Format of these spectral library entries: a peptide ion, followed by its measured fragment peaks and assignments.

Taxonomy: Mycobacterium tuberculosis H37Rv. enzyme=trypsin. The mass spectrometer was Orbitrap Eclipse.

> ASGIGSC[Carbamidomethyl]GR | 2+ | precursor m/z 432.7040
110.071 | 11
112.076 | 9
120.081 | 69
129.102 | 5
131.081 | 10 "a2"
141.066 | 6 "b2-H2O"
143.118 | 17
157.109 | 7 "y1-H2O"
158.092 | 13 "y1-NH3"
159.077 | 6 "b2"
172.108 | 5
175.119 | 46 "y1"
181.663 | 11
183.077 | 5
184.334 | 6
190.123 | 19
191.118 | 27
198.088 | 15 "b3-H2O"
200.103 | 6
208.953 | 11
210.951 | 22
215.115 | 15 "y2-NH3"
219.113 | 11
221.104 | 21
232.143 | 6 "y2"
239.114 | 6
246.158 | 5
249.098 | 19
258.156 | 7
266.161 | 8
267.109 | 8
273.240 | 6
273.925 | 6
294.167 | 16
296.183 | 26
314.663 | 24
316.163 | 12
336.168 | 9
359.166 | 8
375.145 | 7 "y3-NH3"
376.195 | 28
387.201 | 10
388.232 | 6
392.179 | 5
400.237 | 9
402.190 | 6
405.240 | 14
415.039 | 6
447.234 | 35
479.205 | 10 "y4"
518.270 | 73
534.270 | 34
536.227 | 100 "y5"
536.312 | 8
596.855 | 6
628.320 | 8
629.304 | 14
646.332 | 34
647.738 | 6
649.308 | 8 "y6"
700.342 | 6
705.352 | 11
706.333 | 27 "y7"
717.363 | 21
How sure: 99%